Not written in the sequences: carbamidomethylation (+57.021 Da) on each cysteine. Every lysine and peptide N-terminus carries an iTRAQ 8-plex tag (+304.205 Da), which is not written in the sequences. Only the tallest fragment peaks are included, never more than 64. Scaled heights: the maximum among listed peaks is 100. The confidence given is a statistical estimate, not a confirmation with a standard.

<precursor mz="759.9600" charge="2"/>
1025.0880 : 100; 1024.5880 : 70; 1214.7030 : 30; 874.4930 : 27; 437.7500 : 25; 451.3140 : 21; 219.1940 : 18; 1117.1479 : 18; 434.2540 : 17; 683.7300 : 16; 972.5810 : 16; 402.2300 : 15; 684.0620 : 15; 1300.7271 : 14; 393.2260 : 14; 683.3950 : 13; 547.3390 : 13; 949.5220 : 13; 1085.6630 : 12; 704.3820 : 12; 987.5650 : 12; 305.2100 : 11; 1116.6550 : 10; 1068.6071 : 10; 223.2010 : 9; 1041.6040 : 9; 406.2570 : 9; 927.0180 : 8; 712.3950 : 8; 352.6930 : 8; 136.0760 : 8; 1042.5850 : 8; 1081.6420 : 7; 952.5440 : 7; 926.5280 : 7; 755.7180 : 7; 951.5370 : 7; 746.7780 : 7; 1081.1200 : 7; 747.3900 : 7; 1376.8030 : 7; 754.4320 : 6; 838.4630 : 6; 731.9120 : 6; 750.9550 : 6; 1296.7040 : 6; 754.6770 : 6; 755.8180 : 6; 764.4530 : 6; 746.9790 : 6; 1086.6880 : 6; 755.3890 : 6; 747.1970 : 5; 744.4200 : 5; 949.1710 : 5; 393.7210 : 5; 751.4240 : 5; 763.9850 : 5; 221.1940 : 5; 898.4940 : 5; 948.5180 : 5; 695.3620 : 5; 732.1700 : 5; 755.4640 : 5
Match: EIGFFGIK, very likely
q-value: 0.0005
Measured neutral mass: 1517.905 Da
Explained peaks: {"cleaved tag": 305.2100, "a1": 406.2570, "b1": 434.2540, "y1": 451.3140, "b2": 547.3390, "parent-18^2": 750.9550, "b4": 751.4240, "b5": 898.4940, "y6": 972.5810, "b7": 1068.6071, "y7": 1085.6630}

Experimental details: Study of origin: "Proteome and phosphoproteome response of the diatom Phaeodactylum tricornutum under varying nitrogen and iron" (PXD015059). The analysed material came from Phaeodactylum tricornutum. Experimental condition: material: cells. Digestion was done with trypsin. Measurements were performed with LTQ Orbitrap Velos as the instrument.